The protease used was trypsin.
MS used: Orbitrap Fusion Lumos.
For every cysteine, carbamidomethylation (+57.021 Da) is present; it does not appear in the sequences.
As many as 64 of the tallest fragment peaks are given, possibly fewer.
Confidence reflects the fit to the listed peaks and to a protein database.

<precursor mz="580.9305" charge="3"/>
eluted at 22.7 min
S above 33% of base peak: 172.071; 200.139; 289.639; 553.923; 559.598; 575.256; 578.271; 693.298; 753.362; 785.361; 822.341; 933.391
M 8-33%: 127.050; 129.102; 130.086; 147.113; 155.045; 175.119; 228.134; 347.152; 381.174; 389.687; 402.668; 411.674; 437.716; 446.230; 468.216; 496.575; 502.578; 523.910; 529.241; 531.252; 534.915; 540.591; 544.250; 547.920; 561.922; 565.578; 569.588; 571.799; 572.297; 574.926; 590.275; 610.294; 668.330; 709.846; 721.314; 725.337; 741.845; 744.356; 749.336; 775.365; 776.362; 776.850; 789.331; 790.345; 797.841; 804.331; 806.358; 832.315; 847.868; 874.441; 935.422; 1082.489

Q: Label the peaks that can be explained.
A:
y1 +K 147.113
y4 +CRD 578.271
y4++ 289.639
y5 +D 693.298
y5++ 347.152
y6 +E 822.341
y6++ 411.674
y7 +L 935.422
y7++ 468.216
y8 +F 1082.489
y9++ +P 590.275
y10++ +R 668.330
y11++ +M[Oxidation] 741.845
y12++ +S 785.361
y12+++ 523.910
y13+++ +N 561.922
b2 +GN 172.071
b7 806.358
b13++ 797.841
y1-H2O 129.102
y1-NH3 130.086
y6-H2O 804.331
y6-H2O++ 402.668
y11-CH4SO++ 709.846
y12-CH4SO++ 753.362
y12-H2O++ 776.362
y12-NH3++ 776.850
b2-NH3 155.045
b7-NH3 789.331
parent-CH4SO+++ 559.598
parent-H2O+++ 574.926
parent-NH3+++ 575.256

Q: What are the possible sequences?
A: GNSM[Oxidation]RPFLEDCRDK
Conf.: confident, 99%